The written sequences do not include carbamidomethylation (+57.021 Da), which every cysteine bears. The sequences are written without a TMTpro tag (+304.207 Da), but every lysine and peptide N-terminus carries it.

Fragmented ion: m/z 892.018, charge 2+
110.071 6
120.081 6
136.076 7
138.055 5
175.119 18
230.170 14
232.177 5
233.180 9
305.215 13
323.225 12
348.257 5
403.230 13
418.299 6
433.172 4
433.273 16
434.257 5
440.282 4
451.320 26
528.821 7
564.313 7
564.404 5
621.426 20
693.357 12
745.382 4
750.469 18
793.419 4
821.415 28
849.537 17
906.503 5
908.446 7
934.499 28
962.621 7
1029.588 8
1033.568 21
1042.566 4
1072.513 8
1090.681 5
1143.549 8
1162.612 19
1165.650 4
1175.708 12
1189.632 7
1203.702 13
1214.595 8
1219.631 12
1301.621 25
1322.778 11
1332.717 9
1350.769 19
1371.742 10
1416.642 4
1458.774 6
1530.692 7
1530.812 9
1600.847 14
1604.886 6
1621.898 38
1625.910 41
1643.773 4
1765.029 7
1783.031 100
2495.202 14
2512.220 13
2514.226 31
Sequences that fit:
- QMEQIVEGIK | 99%
Modifications: only the fixed ones | Elemental formula: C66[13C]14H137N15[15N]4O23S | Calculated monoisotopic mass: 1782.0207 Da | Intensity explained: 47% | Cleavages seen: 9 of 9 | Protein match: Coiled-coil domain-containing protein 93 (Ccdc93, Q5BJT7) | Species: Rattus norvegicus | Neutral mass: 1782.021 Da | Residues whose order the peaks leave open: none
Peak annotations:
110.071 6 unknown
120.081 6 unknown
136.076 7 unknown
138.055 5 unknown
175.119 18 unknown
230.170 14 unknown
232.177 5 unknown
233.180 9 unknown
305.215 13 whole tag
323.225 12 unknown
348.257 5 unknown
403.230 13 unknown
418.299 6 unknown
433.172 4 unknown
433.273 16 b_1
434.257 5 unknown
440.282 4 unknown
451.320 26 y_1
528.821 7 unknown
564.313 7 b_2
564.404 5 y_2
621.426 20 y_3
693.357 12 b_3
745.382 4 unknown
750.469 18 y_4
793.419 4 a_4
821.415 28 b_4
849.537 17 y_5
906.503 5 a_5
908.446 7 unknown
934.499 28 b_5
962.621 7 y_6
1029.588 8 unknown
1033.568 21 b_6
1042.566 4 unknown
1072.513 8 unknown
1090.681 5 y_7
1143.549 8 unknown
1162.612 19 b_7
1165.650 4 unknown
1175.708 12 unknown
1189.632 7 unknown
1203.702 13 unknown
1214.595 8 unknown
1219.631 12 b_8
1301.621 25 unknown
1322.778 11 unknown
1332.717 9 b_9
1350.769 19 y_9
1371.742 10 unknown
1416.642 4 unknown
1458.774 6 unknown
1530.692 7 unknown
1530.812 9 unknown
1600.847 14 unknown
1604.886 6 unknown
1621.898 38 unknown
1625.910 41 unknown
1643.773 4 unknown
1765.029 7 unknown
1783.031 100 p
2495.202 14 unknown
2512.220 13 unknown
2514.226 31 unknown

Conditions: Source organism: Rattus norvegicus. Proteins were proteolysed with trypsin. Measured on Q Exactive HF.